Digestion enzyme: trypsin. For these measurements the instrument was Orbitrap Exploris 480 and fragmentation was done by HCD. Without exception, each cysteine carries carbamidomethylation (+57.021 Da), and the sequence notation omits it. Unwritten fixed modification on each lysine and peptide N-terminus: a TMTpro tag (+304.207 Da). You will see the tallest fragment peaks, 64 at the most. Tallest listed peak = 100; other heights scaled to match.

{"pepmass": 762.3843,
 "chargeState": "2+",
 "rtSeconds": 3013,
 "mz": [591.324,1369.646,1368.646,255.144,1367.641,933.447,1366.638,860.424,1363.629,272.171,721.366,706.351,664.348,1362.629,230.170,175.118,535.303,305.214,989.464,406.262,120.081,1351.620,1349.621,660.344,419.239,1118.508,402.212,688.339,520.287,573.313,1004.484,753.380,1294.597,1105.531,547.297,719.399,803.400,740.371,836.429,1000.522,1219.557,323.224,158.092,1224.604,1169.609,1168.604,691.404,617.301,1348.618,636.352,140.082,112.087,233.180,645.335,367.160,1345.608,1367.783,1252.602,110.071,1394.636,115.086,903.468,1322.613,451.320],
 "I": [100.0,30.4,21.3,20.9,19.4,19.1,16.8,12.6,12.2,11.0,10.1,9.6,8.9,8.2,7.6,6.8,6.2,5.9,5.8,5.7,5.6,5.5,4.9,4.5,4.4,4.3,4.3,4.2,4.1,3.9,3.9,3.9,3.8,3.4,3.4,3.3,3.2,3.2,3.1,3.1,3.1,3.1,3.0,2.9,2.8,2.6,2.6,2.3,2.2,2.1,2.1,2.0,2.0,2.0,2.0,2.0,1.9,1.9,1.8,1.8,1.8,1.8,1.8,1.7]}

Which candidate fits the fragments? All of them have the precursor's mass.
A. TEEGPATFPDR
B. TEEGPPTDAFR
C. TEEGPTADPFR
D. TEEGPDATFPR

D fits best. Matched b and y ions stand at 11 for A, 11 for B, 13 for C and 18 for D.

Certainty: very strong
Peak labels:
175.118  y1
272.171  y2
419.239  y3
520.287  y4
591.324  y5
706.351  y6
803.400  y7
860.424  y8
989.464  y9
1118.508  y10
406.262  b1
535.303  b2
664.348  b3
721.366  b4
933.447  b6
1004.484  b7
1105.531  b8
1252.602  b9
158.092  y1-NH3
255.144  y2-NH3
573.313  y5-H2O
688.339  y6-H2O
636.352  a3
1224.604  a9
753.380  prec-H2O^2+
112.087  immonium R-NH3
120.081  immonium F
305.214  cleaved tag